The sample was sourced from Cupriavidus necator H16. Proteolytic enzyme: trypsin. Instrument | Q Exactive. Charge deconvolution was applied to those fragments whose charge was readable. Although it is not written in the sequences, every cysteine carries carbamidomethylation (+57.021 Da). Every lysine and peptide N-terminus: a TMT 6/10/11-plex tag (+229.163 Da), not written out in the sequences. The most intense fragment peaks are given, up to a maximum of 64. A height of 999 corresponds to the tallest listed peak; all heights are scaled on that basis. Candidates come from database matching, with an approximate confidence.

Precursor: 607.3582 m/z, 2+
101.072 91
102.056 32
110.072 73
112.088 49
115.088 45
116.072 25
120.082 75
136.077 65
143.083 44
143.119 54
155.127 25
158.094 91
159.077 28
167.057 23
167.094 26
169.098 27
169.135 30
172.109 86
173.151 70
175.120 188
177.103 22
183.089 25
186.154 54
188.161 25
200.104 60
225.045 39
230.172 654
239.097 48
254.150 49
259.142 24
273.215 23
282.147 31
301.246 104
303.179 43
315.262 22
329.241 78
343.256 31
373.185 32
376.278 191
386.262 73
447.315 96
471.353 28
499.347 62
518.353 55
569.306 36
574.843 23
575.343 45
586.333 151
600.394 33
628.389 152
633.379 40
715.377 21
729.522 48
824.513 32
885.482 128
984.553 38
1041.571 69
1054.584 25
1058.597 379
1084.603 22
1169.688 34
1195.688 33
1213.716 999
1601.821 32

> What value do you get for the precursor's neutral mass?
Using (m/z − 1.00728) × 2, the mass is 1212.702 Da.

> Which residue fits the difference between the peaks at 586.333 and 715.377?
For a gap of 129.044, the match is glutamate (E), with residue mass 129.043.

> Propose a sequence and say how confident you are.
VGIEPVGGTR - firm, 99%

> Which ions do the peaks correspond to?
102.056	imm E
112.088	imm R-NH3
158.094	y1-NH3
175.120	y1
230.172	cleaved tag
254.150	int. PVG
259.142	y2-NH3
301.246	a1
329.241	b1
373.185	y4-NH3
386.262	b2
471.353	a3
499.347	b3
569.306	y6-NH3
586.333	y6
600.394	a4
628.389	b4
715.377	y7
824.513	b6
885.482	y9
1213.716	prec

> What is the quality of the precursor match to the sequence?
With a calculated m/z of 607.3587, the error comes to -0.9 ppm.

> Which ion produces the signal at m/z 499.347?
m/z 499.347 is identified as b3, representing the first 3 residues (VGI), charge 1+.

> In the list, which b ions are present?
b1, b2, b3, b4 and b6.